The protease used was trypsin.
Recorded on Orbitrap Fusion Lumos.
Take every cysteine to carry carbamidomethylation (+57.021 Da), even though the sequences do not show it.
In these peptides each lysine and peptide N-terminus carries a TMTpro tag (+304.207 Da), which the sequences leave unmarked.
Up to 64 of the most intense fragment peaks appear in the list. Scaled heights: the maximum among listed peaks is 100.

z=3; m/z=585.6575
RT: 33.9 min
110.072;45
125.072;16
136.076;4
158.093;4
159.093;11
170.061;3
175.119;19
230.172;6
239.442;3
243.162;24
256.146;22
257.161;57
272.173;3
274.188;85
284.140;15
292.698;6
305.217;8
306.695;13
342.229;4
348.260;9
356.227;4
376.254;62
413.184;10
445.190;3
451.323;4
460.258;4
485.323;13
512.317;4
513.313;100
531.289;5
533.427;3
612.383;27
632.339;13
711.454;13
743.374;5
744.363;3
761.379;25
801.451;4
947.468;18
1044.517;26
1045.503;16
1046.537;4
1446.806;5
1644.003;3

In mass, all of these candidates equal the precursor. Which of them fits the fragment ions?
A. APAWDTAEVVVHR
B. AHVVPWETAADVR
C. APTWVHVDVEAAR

Which one? B, AHVVPWETAADVR.

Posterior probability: 99%
Labelled peaks: imm H at 110.072 | y1-NH3+ at 158.093 | imm W at 159.093 | y1+ at 175.119 | internal PW-CO at 256.146 | b2++ at 257.161 | y2+ at 274.188 | internal PW at 284.140 | intact tag at 305.217 | b3++ at 306.695 | a1+ at 348.260 | b4++ at 356.227 | b1+ at 376.254 | internal PWE at 413.184 | y4+ at 460.258 | a2+ at 485.323 | b2+ at 513.313 | y5+ at 531.289 | b3+ at 612.383 | y6+ at 632.339 | b4+ at 711.454 | y7-H2O+ at 743.374 | y7-NH3+ at 744.363 | y7+ at 761.379 | y8+ at 947.468 | y9+ at 1044.517